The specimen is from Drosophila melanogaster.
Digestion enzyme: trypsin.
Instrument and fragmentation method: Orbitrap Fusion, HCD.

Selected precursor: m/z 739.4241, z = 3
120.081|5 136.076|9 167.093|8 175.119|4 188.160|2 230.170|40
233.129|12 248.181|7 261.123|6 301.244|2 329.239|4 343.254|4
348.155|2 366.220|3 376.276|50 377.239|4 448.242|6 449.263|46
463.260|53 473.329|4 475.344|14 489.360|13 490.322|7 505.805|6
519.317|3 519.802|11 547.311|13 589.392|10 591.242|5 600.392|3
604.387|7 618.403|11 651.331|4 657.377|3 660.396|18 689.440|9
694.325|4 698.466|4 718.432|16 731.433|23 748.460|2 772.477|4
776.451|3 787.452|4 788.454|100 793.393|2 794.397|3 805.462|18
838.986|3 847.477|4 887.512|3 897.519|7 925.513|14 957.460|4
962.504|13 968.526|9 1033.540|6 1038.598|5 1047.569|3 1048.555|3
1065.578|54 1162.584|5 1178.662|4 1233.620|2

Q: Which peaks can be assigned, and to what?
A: [(376.276, "y1 +K[TMT6plex]"), (475.344, "y2 +V"), (604.387, "y3 +E"), (718.432, "y4 +N"), (805.462, "y5 +S"), (968.526, "y6 +Y"), (1065.578, "y7 +P"), (1178.662, "y8 +I"), (448.242, "b2 +[TMT6plex]-MS"), (547.311, "b3 +V"), (660.396, "b4 +L"), (731.433, "b5 +A"), (788.454, "b6 +G"), (925.513, "b7 +H"), (463.260, "b7++"), (1038.598, "b8 +L"), (519.802, "b8++"), (787.452, "y5-H2O"), (1047.569, "y7-H2O"), (1048.555, "y7-NH3"), (519.317, "a3"), (897.519, "a7"), (233.129, "int(PY-CO)"), (261.123, "int(PY)"), (348.155, "int(PYS)"), (591.242, "int(PYSNE)"), (136.076, "Imm-Y"), (230.170, "intact tag")]

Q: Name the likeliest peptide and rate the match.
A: [TMT6plex]-MSVLAGHLIPYSNEVK[TMT6plex]
Est. probability: 0.99

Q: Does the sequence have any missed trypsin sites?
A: None.